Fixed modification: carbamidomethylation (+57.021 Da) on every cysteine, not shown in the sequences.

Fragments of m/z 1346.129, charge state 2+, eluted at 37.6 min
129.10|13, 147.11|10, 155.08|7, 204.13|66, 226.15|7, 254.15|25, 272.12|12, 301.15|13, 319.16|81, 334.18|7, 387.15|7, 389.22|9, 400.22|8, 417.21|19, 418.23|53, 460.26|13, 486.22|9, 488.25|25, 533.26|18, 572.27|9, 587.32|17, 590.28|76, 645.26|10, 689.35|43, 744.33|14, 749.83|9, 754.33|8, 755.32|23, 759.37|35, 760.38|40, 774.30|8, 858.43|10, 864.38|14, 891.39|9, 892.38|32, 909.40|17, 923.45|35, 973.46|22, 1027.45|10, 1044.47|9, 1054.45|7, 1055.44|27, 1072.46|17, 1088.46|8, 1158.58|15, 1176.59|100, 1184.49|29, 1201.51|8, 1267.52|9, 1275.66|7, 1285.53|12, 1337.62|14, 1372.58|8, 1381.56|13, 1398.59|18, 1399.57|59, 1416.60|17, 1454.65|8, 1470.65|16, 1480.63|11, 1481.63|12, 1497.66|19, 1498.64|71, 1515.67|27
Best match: QGIETNEHYETNVPGVYAVGDVN(+0.98)GK
Conf.: near certain, 99%
Mods: deamidation on N23 | Theoretical neutral mass: 2690.2460 Da | Precursor neutral mass: 2690.243 Da | Residues the ladder does not order: Q1-H8, T11-N12, P14-V16
Explained peaks: 147.11 (y1+) | 204.13 (y2+) | 319.16 (y3+) | 418.23 (y4+) | 533.26 (y5+) | 590.28 (y6+) | 689.35 (y7+) | 760.38 (y8+) | 923.45 (y9+) | 1176.59 (y12+) | 1275.66 (y13+) | 909.40 (b8+) | 1072.46 (b9+) | 1201.51 (b10+) | 1416.60 (b12+) | 1515.67 (b13+) | 129.10 (y1-H2O+) | 301.15 (y3-H2O+) | 400.22 (y4-H2O+) | 572.27 (y6-H2O+) | 1158.58 (y12-H2O+) | 754.33 (b7-H2O+) | 755.32 (b7-NH3+) | 891.39 (b8-H2O+) | 892.38 (b8-NH3+) | 1054.45 (b9-H2O+) | 1055.44 (b9-NH3+) | 1184.49 (b10-NH3+) | 1285.53 (b11-NH3+) | 1398.59 (b12-H2O+) | 1399.57 (b12-NH3+) | 1497.66 (b13-H2O+) | 1498.64 (b13-NH3+) | 749.83 (b13-NH3++) | 1044.47 (a9+) | 1337.62 (precursor-NH3++) | 155.08 (internal PG) | 254.15 (internal VPG) | 272.12 (internal VGD) | 334.18 (internal VYA) | 387.15 (internal GDVN(+0.98)) | 417.21 (internal PGVY) | 488.25 (internal PGVYA) | 587.32 (internal PGVYAV)

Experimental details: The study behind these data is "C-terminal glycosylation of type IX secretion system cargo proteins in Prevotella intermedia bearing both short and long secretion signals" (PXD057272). Source species: Prevotella intermedia ATCC 25611 = DSM 20706. Experimental condition: strain: ATCC 25611; medium: brain-heart infusion and tryptic soy broth with hemin, vitamin K and cysteine; time: 24 h growth. Digestion of the proteins employed trypsin. Instrument used: Orbitrap Fusion Lumos.